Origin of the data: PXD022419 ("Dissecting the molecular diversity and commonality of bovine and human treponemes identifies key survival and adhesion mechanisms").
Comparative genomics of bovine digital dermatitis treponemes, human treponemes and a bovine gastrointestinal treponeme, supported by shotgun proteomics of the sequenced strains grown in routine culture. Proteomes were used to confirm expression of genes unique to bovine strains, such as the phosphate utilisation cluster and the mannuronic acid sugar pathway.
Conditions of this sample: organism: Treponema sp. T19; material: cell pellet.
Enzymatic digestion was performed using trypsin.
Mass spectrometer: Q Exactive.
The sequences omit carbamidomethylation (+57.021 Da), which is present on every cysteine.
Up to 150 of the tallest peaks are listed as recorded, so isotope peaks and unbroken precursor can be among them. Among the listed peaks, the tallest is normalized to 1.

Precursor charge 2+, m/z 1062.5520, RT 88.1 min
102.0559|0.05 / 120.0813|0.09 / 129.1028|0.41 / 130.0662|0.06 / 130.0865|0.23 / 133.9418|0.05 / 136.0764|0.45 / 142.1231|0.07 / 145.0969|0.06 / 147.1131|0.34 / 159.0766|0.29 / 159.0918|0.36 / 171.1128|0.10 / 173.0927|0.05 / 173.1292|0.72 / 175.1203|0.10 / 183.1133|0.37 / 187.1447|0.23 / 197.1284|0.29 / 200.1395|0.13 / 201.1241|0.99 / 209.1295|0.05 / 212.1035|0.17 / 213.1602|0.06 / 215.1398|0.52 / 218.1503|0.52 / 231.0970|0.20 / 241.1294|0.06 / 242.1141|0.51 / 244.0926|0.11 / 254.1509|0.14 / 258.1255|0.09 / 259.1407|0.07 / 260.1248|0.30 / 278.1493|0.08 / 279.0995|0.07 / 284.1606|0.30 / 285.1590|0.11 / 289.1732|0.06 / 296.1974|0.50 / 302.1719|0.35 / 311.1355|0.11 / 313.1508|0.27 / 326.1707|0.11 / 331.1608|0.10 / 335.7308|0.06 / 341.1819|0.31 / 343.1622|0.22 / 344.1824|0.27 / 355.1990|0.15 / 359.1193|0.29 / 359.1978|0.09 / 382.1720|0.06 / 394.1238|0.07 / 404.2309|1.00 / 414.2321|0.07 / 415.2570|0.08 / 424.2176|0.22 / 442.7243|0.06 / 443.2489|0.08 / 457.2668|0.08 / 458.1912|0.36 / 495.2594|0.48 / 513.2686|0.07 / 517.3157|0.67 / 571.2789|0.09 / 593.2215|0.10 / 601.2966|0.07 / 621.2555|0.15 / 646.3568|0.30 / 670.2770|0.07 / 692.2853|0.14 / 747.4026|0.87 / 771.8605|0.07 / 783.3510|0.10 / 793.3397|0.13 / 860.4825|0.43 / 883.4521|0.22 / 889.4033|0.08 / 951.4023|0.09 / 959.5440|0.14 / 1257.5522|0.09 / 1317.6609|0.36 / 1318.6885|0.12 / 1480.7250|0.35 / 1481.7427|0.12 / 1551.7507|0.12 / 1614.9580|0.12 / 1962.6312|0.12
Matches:
1) ISITGTAYDDQVITEIWAK (near certain, 99%)
Precursor error: +5.1 ppm
Intensity explained: 74%
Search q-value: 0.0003
Observed mass: 2123.089 Da
Order taken from the database: I1-S2, I3-T4, G5-T6, D9-Q11
Ions assigned:
ion	m/z
E immonium	102.0559
y1-H2O	129.1028
y1-NH3	130.0865
Y immonium	136.0764
int TA-CO	145.0969
y1	147.1131
int TG	159.0766
W immonium	159.0918
int TA	173.0927
a2	173.1292
b2-H2O	183.1133
int IT-CO	187.1447
int IT-H2O	197.1284
y2-H2O	200.1395
b2	201.1241
int VI	213.1602
int IT	215.1398
y2	218.1503
int TE	231.0970
int TGT-H2O	242.1141
int DQ	244.0926
int WA	258.1255
int TGT	260.1248
int YD	279.0995
int SIT-H2O	284.1606
b3-H2O	296.1974
int SIT	302.1719
int ITE-H2O	326.1707
int TGTA	331.1608
int DQV	343.1622
int ITE	344.1824
int DDQ	359.1193
int YDD	394.1238
y3	404.2309
b4	415.2570
int VITE	443.2489
int ITEI	457.2668
int DDQV	458.1912
y4	517.3157
y5	646.3568
y6	747.4026
y7	860.4825
y8	959.5440
y11	1317.6609
y12	1480.7250
y13	1551.7507